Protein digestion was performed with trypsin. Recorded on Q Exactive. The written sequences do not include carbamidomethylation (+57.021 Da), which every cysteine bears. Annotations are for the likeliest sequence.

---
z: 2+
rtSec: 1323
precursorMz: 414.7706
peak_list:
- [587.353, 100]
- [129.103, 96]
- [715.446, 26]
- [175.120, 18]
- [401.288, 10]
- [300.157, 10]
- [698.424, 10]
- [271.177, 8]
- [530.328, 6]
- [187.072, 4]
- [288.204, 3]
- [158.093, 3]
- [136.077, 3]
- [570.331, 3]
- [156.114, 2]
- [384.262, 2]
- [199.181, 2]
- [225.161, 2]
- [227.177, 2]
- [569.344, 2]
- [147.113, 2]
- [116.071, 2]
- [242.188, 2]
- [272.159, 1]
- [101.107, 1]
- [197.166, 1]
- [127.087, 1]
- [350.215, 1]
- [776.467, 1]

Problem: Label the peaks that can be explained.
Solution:
- 175.120: y1+ +R
- 288.204: y2+ +I
- 401.288: y3+ +I
- 530.328: y4+ +E
- 587.353: y5+ +G
- 715.446: y6+ +K
- 242.188: b2+ +LK
- 158.093: y1-NH3+
- 271.177: y2-NH3+
- 384.262: y3-NH3+
- 569.344: y5-H2O+
- 570.331: y5-NH3+
- 698.424: y6-NH3+
- 225.161: b2-NH3+
- 187.072: GE internal
- 199.181: II-CO internal
- 227.177: II internal
- 300.157: GEI internal
- 101.107: K immonium

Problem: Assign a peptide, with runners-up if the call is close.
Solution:
#1 LKGEIIR | fairly confident, 90%